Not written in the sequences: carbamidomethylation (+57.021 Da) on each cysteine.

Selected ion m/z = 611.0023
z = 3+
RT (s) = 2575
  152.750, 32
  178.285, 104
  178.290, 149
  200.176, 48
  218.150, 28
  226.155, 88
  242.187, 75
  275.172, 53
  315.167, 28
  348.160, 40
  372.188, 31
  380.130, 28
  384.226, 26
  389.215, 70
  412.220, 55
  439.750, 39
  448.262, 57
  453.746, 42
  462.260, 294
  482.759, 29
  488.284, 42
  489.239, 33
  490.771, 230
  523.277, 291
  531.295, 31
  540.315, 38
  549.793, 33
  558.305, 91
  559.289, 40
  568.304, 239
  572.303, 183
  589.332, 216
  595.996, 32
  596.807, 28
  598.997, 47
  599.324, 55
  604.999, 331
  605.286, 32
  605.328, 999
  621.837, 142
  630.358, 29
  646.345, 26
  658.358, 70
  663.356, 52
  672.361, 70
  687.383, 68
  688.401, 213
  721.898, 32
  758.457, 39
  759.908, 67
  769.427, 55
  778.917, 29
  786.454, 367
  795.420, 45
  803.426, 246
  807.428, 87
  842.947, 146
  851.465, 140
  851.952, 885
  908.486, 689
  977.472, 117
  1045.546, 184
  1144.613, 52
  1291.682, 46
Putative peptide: KPSNLFVHGYVTVNGAK
Confidence: 99%
Modifications: none
Molecular formula: C84H131N23O23
Mass error: +3.4 ppm
Explained intensity: 85%
Bonds covered: 15 of 16
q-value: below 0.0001
Protein: Methionine--tRNA ligase (metG, P00959)
Species: Escherichia coli
Precursor neutral mass: 1829.985 Da
Order not fixed by the main ion series: N4-L5
Assigned peaks:
y2 218.150
b2 226.155
y3 275.172
internal SNL 315.167
y4-NH3 372.188
y4 389.215
internal PSNL 412.220
b8-NH3^2 453.746
b8^2 462.260
y5 488.284
b9^2 490.771
y10^2 523.277
b5 540.315
internal PSNLF 559.289
y16^3 568.304
b10^2 572.303
y6 589.332
precursor-H2O^3 604.999
precursor-NH3^3 605.328
b11^2 621.837
y12^2 646.345
internal PSNLFV 658.358
b12-H2O^2 663.356
b12^2 672.361
b6 687.383
y7 688.401
b13^2 721.898
a7 758.457
y14^2 759.908
b7-NH3 769.427
b14^2 778.917
b7 786.454
y15^2 803.426
b15^2 807.428
b16^2 842.947
y8 851.465
y16^2 851.952
y9 908.486
y10 1045.546
y11 1144.613
y12 1291.682

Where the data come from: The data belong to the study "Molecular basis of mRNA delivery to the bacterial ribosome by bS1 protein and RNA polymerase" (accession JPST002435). The biological source of the sample is Escherichia coli. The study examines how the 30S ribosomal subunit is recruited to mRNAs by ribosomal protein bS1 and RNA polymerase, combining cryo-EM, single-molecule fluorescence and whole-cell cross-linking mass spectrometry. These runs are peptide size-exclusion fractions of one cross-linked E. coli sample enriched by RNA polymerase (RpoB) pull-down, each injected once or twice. Experimental condition: fraction: peptide SEC fraction 10. Enzyme: trypsin. Setup: Orbitrap Fusion Lumos, HCD.